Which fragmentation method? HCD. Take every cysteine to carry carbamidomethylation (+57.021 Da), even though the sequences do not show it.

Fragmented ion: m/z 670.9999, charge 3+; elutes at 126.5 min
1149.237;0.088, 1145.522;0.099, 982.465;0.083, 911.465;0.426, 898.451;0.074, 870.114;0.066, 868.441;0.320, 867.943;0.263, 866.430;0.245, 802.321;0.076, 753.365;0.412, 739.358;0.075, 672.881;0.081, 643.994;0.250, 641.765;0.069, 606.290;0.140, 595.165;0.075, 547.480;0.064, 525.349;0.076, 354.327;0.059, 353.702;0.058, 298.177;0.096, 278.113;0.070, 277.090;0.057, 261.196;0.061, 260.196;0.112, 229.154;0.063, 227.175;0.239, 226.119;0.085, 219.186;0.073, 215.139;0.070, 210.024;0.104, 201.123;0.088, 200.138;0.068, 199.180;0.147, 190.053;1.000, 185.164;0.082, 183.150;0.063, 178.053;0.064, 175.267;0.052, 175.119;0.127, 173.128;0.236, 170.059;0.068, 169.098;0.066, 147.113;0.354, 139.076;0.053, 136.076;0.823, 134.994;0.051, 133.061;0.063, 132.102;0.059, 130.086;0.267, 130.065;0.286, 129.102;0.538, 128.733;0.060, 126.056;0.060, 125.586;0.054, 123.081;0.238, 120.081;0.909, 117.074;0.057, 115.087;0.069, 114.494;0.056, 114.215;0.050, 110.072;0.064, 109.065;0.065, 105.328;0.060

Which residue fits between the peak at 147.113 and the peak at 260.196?
With a residue mass of 113.084, leucine or isoleucine (L/I) matches the gap of 113.083.

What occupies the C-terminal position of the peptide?
K = lysine.

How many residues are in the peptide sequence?
Number of residues: 16.

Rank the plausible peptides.
  [+42.0106]-M[+15.9949]SPLRPQNYLFGCELK (confidence 99%)

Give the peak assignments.
120.081 is imm(F), 129.102 is y(1)-H2O+, 130.086 is y(1)-NH3+, 136.076 is imm(Y), 147.113 is y(1)+, 190.053 is b(1)+, 226.119 is internal PQ, 260.196 is y(2)+, 277.090 is b(2)+, 278.113 is internal NY, 298.177 is internal SPL, 606.290 is y(5)+, 753.365 is y(6)+, 866.430 is y(7)+, 867.943 is y(14)++, 868.441 is b(7)+, 911.465 is y(15)++, 982.465 is b(8)+, 1145.522 is b(9)+